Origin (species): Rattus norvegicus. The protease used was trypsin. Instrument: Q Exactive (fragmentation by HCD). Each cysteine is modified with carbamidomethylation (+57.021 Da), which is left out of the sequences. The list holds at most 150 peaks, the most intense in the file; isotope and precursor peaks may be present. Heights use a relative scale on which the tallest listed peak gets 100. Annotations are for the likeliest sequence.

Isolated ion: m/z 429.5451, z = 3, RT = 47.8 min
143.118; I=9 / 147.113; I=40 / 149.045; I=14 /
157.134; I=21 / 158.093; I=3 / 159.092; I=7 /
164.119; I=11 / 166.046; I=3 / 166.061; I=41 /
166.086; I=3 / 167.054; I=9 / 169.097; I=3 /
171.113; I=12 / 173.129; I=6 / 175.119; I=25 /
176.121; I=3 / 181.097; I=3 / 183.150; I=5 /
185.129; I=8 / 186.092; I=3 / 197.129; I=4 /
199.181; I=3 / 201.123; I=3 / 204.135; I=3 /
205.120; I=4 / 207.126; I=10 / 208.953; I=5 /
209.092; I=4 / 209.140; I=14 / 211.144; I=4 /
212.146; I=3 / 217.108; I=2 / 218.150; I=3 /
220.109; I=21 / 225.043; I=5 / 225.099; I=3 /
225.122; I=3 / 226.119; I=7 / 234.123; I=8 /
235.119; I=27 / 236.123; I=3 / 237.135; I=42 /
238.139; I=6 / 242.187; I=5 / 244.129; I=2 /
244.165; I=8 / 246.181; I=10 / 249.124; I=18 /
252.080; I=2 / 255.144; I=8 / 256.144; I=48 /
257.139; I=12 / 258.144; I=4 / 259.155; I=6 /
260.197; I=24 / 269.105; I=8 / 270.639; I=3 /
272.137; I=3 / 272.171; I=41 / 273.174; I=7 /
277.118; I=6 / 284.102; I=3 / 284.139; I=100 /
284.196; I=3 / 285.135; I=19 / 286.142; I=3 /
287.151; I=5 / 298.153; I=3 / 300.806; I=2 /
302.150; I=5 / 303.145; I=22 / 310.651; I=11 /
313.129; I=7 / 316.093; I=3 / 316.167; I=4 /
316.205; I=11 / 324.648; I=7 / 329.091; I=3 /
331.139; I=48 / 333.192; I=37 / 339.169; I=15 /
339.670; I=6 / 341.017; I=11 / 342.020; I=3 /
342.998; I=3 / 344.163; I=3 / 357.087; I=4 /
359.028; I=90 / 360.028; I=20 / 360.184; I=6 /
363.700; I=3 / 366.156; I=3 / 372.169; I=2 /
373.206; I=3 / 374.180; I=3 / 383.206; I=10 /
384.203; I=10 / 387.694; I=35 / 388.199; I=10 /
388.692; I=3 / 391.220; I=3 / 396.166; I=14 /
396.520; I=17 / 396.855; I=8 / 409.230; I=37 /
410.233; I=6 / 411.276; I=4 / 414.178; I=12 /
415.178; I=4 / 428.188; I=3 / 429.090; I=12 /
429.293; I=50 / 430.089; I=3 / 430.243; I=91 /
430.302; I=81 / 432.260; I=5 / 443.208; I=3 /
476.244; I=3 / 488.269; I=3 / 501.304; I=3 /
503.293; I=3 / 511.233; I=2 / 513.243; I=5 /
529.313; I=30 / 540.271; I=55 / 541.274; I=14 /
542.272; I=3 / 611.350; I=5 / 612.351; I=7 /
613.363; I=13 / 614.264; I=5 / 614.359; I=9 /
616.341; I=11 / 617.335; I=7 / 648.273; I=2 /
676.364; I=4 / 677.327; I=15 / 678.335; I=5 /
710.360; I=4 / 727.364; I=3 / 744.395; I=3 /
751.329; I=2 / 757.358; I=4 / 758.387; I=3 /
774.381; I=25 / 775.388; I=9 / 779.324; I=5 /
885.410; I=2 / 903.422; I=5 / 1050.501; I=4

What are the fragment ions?
y1 +R = 175.119, y2 +P = 272.171, y3 +H = 409.230, y3++ = 205.120, y4 +M = 540.271, y4++ = 270.639, y5 +H = 677.327, y5++ = 339.169, y6 +P = 774.381, y6++ = 387.694, y7 +E = 903.422, y8 +F = 1050.501, y9+++ +H = 396.520, b2 +VH = 237.135, b3 +F = 384.203, b4 +E = 513.243, b6++ +PH = 374.180, y1-NH3 = 158.093, y2-NH3 = 255.144, y3-H2O = 391.220, y6-NH3 = 757.358, y7-H2O = 885.410, y7-H2O++ = 443.208, a2 = 209.140, internal HFE-H2O = 396.166, internal HFE = 414.178, internal HFEP = 511.233, y1 iso1 = 176.121, b2 iso1 = 238.139, y2 iso1 = 273.174, y5++ iso1 = 339.670, y6++ iso1 = 388.199, y9+++ iso1 = 396.855, y3 iso1 = 410.233, internal HFE iso1 = 415.178, y4 iso1 = 541.274, y4 iso2 = 542.272, y5 iso1 = 678.335, y6 iso1 = 775.388

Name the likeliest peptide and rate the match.
VHFEPHMHPR [confident, 99%]